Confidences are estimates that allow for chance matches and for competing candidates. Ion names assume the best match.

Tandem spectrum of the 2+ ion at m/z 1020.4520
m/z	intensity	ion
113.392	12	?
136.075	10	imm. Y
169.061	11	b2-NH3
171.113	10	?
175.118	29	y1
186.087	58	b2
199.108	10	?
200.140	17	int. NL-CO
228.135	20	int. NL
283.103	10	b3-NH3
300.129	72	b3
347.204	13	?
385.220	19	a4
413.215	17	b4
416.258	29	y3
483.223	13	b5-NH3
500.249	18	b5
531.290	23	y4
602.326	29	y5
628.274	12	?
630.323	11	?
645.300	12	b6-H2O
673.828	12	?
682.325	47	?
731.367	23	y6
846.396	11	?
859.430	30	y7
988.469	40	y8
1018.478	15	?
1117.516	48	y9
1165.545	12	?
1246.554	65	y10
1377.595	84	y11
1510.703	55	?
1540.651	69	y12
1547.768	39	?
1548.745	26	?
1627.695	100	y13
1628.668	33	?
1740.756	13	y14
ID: GQNLSYMEEEQEADQLR - high, 99%
Modifications: none; Chemical formula: C83H130N24O34S; Calculated monoisotopic mass: 2038.8902 Da; Intensity explained: 73%; Cleavages seen: 14 of 16; Measured neutral mass: 2038.889 Da; Order not fixed by the main ion series: G1-Q2, Q15-L16

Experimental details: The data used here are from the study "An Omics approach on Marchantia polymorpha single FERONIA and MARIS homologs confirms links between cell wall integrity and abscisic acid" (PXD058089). Origin (species): Marchantia polymorpha. Experimental condition: run type: fraction series; material: thallus with rhizoids; pooled conditions: Tak-1, Tak-2, Mpfer-1, Mpmri-1; extract: strong cation exchange fractionation; fraction: SCX fraction 5. The peptides result from digestion with trypsin. Mass spectrometer Q Exactive Plus, fragmentation HCD.